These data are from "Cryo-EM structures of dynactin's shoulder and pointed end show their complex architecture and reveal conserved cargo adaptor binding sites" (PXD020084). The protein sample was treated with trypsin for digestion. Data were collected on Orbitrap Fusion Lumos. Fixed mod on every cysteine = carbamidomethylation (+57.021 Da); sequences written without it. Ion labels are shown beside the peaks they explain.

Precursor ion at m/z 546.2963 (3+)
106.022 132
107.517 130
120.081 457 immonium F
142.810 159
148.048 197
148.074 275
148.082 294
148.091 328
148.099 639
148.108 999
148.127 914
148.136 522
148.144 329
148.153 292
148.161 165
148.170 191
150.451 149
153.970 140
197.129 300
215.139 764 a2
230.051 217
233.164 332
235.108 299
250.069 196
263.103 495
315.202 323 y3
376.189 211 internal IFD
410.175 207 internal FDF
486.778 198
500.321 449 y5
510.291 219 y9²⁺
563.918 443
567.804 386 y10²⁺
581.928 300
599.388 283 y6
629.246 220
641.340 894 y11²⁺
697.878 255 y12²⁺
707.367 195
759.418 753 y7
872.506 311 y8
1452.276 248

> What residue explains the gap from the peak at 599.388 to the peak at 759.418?
Observed 160.030, residue mass 160.031, matched to cysteine (C) with carbamidomethylation.

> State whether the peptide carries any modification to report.
Nope.

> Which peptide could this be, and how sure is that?
1. EIIFDFLCVGKPAK	confident

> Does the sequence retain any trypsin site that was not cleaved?
No missed cleavages.

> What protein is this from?
Protein furry homolog (FRY, Q5TBA9), residues 473 to 486.

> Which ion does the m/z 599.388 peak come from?
mz=599.388; ion=y6; description=the last 6 residues (VGKPAK), charge 1+

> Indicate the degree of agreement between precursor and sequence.
Against the calculated m/z of 546.2971, the error is -1.5 ppm.